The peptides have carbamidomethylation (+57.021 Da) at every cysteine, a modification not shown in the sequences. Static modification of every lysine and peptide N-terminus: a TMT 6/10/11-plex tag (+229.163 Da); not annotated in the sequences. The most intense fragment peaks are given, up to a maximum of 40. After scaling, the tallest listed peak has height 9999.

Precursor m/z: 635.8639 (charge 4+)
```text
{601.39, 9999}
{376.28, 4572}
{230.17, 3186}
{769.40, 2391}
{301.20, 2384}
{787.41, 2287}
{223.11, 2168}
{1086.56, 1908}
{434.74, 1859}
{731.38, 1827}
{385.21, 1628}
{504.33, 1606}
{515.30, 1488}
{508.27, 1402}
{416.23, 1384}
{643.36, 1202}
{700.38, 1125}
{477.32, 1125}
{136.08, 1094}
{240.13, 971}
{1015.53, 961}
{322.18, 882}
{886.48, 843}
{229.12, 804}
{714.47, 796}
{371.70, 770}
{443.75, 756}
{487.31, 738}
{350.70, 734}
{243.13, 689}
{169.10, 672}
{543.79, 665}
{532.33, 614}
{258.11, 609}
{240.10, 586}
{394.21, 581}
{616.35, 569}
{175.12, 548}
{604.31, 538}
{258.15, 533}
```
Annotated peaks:
int VE	229.12
tag ion	230.17
int EQ-H2O	240.10
int LGS-H2O	240.13
int LE	243.13
int EQ	258.11
int LGS	258.15
y3^2+	301.20
y1	376.28
b2	416.23
a3	487.31
y2	504.33
b3	515.30
y3	601.39
b4	643.36
b5	700.38
y4	714.47
b6-H2O	769.40
b6	787.41
b7	886.48
b8	1015.53
b9	1086.56
Top candidate: ADVQGSVEAILGSLEQLPQK (prob. 99%)
Modified residues: only the fixed ones
Error: +0.1 ppm
Share of listed intensity explained: 69%
Cleavages seen: 12 of 19
Observed mass: 2539.426 Da

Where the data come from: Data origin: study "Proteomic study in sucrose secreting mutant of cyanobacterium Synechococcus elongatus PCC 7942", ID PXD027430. The sample was prepared from Synechococcus elongatus PCC 7942 = FACHB-805. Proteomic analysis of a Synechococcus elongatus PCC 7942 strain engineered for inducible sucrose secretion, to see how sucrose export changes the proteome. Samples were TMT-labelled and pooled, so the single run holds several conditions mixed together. Sample details: strain: PCC 7942. Proteolysis: trypsin. Instrument: Q Exactive HF.